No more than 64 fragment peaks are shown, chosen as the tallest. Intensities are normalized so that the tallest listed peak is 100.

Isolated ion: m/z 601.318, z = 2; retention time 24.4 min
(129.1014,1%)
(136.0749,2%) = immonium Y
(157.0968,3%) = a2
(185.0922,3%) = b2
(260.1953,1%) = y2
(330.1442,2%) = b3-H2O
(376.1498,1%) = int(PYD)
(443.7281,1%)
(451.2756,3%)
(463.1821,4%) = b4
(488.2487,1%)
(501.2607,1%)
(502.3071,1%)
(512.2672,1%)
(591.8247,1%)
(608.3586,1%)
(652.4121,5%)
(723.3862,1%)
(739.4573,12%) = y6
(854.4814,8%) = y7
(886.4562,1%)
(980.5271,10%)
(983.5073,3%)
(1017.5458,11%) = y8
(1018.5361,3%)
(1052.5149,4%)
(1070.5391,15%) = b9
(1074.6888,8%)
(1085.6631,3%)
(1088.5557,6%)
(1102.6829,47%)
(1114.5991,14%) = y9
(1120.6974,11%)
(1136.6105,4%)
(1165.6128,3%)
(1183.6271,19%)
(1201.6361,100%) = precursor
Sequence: SPYDHSRVKL
Reliability: 99%
Other contenders: none close
Molecular formula: C53H84N16O16
Calculated mass: 1200.6251 Da
Explained intensity: 56%
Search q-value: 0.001
Species: Homo sapiens
Precursor neutral mass: 1200.621 Da

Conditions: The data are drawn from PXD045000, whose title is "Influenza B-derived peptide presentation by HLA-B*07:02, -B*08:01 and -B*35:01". The sample originates from Homo sapiens. Conditions of this sample: strain: C1R.B*07:02; material: B-lymphoblastoid cells; genotype: transfected with HLA-B*07:02; treatment: uninfected; extract: HLA class I peptides immunopurified with W6/32 antibody; fraction: pool 2. Take into account that no protease digestion was applied to these peptides. Instrument used: Q Exactive.